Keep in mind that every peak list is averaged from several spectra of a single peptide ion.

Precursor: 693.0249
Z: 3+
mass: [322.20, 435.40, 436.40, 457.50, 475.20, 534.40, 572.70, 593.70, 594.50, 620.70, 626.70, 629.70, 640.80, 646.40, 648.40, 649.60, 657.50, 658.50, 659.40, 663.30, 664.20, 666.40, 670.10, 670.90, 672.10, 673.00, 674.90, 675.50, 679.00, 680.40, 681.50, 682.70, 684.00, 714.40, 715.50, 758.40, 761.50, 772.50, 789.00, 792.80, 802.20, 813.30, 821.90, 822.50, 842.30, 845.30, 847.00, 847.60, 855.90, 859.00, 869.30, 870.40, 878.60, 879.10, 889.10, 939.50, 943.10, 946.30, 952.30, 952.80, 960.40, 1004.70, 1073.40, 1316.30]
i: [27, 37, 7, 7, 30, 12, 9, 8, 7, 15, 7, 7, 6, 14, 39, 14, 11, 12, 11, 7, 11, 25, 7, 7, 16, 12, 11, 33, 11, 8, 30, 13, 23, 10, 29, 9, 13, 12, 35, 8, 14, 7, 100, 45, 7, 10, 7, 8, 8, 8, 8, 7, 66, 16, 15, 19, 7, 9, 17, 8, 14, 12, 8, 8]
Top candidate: TPYLPGESDLDQLNVIFR (0.99)
Mods: none
Formula: C94H145N23O30
Calculated mass: 2076.0528 Da
Matched intensity: 46%
Protein's organism: Schizosaccharomyces pombe
Order taken from the database: T1-L4, P5-E7, D11-Q12
Identified fragments:
| m/z | ion |
|---|---|
| 821.90 | b15^2 |
| 878.60 | b16^2 |
| 648.40 | y5 |
| 435.40 | y3 |
| 475.20 | b4 |
| 715.50 | b13^2 |
| 322.20 | y2 |
| 952.30 | b17^2 |
| 649.60 | y5+i |
| 960.40 | b9 |
| 802.20 | y14^2 |
| 761.50 | y6 |
| 1004.70 | y8 |
| 772.50 | b14^2 |
| 534.40 | y4 |
| 845.30 | b8 |
| 758.40 | b7 |
| 1073.40 | b10 |
| 436.40 | y3+i |
| 943.10 | b17-H2O^2 |

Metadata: The sample derives from Schizosaccharomyces pombe. Ions fragmented via CID. Fragment m/z values are accurate only to about 0.5.